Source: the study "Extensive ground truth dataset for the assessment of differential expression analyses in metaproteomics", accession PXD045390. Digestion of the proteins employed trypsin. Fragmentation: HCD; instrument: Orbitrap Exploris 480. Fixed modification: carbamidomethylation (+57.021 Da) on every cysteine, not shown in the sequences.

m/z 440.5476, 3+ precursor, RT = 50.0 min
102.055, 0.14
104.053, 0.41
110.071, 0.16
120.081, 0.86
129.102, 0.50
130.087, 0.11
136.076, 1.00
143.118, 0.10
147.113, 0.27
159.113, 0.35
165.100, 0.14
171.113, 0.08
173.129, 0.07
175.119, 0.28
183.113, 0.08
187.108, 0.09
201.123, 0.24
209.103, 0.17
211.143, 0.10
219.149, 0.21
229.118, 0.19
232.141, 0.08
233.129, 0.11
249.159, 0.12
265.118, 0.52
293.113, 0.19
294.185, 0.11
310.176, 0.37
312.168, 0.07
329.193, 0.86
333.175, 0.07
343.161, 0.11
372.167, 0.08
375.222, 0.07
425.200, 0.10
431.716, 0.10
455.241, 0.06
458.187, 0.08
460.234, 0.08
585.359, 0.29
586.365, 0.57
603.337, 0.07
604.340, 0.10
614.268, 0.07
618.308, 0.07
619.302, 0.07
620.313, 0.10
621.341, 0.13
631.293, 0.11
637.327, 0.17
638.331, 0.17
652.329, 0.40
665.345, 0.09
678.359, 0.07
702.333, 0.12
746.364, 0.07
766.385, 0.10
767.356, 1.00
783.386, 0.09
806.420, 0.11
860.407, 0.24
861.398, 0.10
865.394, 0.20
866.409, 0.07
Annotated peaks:
mz,ion
104.05,immonium M
110.07,immonium H
120.08,immonium F
136.08,immonium Y
165.10,y3++
175.12,y1
219.15,a2
232.14,y2
312.17,y3-NH3
329.19,y3
343.16,y7-NH3++
372.17,internal AHY
455.24,b4
460.23,y4
614.27,y6-NH3
618.31,b5
631.29,y6
702.33,y7
746.36,b7
860.41,b8
865.39,y8
Peptide: FVAHYAGNMPGR - 99%
Chemical formula: C59H86N18O15S
Precursor error: -2.3 ppm
Share of listed intensity explained: 40%
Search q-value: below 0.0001
Precursor neutral mass: 1318.621 Da